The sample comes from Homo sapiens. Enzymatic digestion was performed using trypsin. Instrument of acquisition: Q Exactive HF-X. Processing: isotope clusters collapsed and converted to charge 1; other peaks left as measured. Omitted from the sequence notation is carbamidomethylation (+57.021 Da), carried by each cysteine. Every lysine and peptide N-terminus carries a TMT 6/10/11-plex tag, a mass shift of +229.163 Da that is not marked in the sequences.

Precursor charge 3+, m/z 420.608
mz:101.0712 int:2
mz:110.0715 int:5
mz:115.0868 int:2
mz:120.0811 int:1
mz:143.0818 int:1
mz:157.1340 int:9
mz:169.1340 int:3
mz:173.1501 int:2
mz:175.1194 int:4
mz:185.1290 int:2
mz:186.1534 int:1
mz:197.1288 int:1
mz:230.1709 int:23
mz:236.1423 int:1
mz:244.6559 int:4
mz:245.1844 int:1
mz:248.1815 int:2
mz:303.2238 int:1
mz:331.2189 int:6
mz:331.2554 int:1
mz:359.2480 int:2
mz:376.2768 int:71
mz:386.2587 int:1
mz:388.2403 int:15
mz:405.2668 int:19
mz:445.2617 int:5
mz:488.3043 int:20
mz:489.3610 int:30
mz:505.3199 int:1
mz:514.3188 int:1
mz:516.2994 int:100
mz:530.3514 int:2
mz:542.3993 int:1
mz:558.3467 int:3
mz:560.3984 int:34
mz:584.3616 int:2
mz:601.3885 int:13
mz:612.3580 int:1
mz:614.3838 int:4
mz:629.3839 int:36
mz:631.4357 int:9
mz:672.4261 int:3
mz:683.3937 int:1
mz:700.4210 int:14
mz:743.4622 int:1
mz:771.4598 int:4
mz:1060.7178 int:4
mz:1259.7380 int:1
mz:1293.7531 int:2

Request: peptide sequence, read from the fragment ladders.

At charge 3+, a precursor m/z of 420.608 gives a neutral mass of 1258.802 Da.

y ladder from the C-terminus, baseline water + proton = 19.018:
y1 376.2768: +357.2590 = K(+229.16)
y2 489.3610: +113.0842 = L/I
y3 560.3984: +71.0374 = A
y4 631.4357: +71.0373 = A
Gap from the last y ion to MH+: 628.37 = a gap (residues unknown)

b ladder as read from the N-terminus, with a proton (1.007) as the base:
b1 331.2189: +330.2116 = T with the terminal +229.16
b2 388.2403: +57.0214 = G
b3 516.2994: +128.0591 = Q
b4 629.3839: +113.0845 = L/I
b5 700.4210: +71.0371 = A
b6 771.4598: +71.0388 = A
Spacing between the final b ion and MH+ minus water: 470.34 = a gap that fits K(+229.16) + L/I (order open)

Match: TGQLAAIK, calculated mass 1258.801 Da. Telling L from I takes more than these masses.

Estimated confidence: secure
Interpreted peaks: Imm-Q (101.0712), internal-AA-28 (115.0868), internal-AA (143.0818), internal-LA-28 (157.1340), internal-LA (185.1290), cleaved tag (230.1709), y2^2+ (245.1844), a1 (303.2238), b1 (331.2189), y1-17 (359.2480), y1 (376.2768), b2 (388.2403), a3 (488.3043), y2 (489.3610), b3 (516.2994), y3 (560.3984), a4 (601.3885), b4-17 (612.3580), b4 (629.3839), y4 (631.4357), a5 (672.4261), b5-17 (683.3937), b5 (700.4210), a6 (743.4622), b6 (771.4598)